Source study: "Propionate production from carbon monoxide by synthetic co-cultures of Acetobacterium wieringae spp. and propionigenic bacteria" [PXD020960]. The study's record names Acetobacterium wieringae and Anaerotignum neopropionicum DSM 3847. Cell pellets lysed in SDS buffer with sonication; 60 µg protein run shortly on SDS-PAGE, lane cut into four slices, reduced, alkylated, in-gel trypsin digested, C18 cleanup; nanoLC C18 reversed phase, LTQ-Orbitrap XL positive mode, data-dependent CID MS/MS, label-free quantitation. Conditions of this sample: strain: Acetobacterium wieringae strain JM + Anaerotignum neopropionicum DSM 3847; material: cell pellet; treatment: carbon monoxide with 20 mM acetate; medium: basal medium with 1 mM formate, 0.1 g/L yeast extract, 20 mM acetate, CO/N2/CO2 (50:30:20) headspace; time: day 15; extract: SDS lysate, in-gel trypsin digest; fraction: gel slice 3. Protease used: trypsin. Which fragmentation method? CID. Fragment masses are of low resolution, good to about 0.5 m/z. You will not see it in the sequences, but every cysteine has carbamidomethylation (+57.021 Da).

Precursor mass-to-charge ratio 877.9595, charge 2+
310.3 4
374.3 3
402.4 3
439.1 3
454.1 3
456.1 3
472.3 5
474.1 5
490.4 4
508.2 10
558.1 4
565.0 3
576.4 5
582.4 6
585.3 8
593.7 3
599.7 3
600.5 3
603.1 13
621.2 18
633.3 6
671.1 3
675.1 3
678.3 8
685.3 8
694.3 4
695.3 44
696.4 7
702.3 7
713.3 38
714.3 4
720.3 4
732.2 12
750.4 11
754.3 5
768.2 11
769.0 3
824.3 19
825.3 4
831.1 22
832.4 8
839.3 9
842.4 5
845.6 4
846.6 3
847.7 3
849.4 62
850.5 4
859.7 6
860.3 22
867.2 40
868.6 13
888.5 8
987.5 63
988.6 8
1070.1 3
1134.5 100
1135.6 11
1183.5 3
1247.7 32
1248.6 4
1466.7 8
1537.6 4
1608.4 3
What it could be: {"FSSGEIFVPEM[Oxidation]LIAAK": "high"}
Chemical formula: C81H127N17O24S | Precursor mass error: +4.8 ppm | Bond coverage: 7 of 15 | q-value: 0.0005 | Precursor neutral mass: 1753.904 Da | Residues the ladder does not order: F1-E5, P9-L12, A15-K16
Fragment annotation: 402.4 -> y4; 508.2 -> b5; 603.1 -> b6-H2O; 621.2 -> b6; 750.4 -> b7-H2O; 768.2 -> b7; 769.0 -> b7 M+1; 839.3 -> a8; 849.4 -> b8-H2O; 850.5 -> b8-H2O M+1; 867.2 -> b8; 868.6 -> p-H2O^2; 888.5 -> y8; 987.5 -> y9; 988.6 -> y9 M+1; 1134.5 -> y10; 1135.6 -> y10 M+1; 1247.7 -> y11; 1248.6 -> y11 M+1; 1466.7 -> b13; 1537.6 -> b14